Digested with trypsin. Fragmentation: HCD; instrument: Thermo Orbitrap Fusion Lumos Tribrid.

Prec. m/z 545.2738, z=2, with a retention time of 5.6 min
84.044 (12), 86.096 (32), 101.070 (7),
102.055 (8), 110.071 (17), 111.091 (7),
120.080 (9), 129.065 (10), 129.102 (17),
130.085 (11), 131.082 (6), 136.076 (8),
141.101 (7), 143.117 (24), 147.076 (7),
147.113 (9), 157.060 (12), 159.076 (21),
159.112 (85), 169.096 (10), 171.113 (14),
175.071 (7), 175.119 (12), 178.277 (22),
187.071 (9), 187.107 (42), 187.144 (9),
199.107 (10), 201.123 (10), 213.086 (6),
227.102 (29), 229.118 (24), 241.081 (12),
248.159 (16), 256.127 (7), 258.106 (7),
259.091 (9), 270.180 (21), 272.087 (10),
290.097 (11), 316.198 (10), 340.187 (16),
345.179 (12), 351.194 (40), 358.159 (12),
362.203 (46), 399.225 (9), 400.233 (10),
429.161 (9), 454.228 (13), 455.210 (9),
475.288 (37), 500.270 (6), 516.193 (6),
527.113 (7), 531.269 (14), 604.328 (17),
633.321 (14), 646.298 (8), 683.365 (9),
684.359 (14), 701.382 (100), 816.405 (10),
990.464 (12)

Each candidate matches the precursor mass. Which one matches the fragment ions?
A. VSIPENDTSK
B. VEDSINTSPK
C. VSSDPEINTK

(C)
Looking at matched b and y ions, we get 3 for A, 3 for B and 10 for C.

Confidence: very high
Matched peaks: 147.113 -> y1 | 248.159 -> y2 | 362.203 -> y3 | 475.288 -> y4 | 604.328 -> y5 | 701.382 -> y6 | 351.194 -> y6++ | 816.405 -> y7 | 990.464 -> y9 | 187.107 -> b2 | 129.102 -> y1-H2O | 130.085 -> y1-NH3 | 345.179 -> y3-NH3 | 683.365 -> y6-H2O | 684.359 -> y6-NH3 | 169.096 -> b2-H2O | 256.127 -> b3-H2O | 159.112 -> a2 | 147.076 -> SS-CO internal | 157.060 -> SS-H2O internal | 175.071 -> SS internal | 199.107 -> PE-CO internal | 213.086 -> DP internal | 227.102 -> PE internal | 272.087 -> SSD-H2O internal | 290.097 -> SSD internal | 340.187 -> PEI internal | 429.161 -> SDPE internal | 454.228 -> PEIN internal | 455.210 -> DPEI internal | 84.044 -> immonium E-H2O | 86.096 -> immonium L/I | 102.055 -> immonium E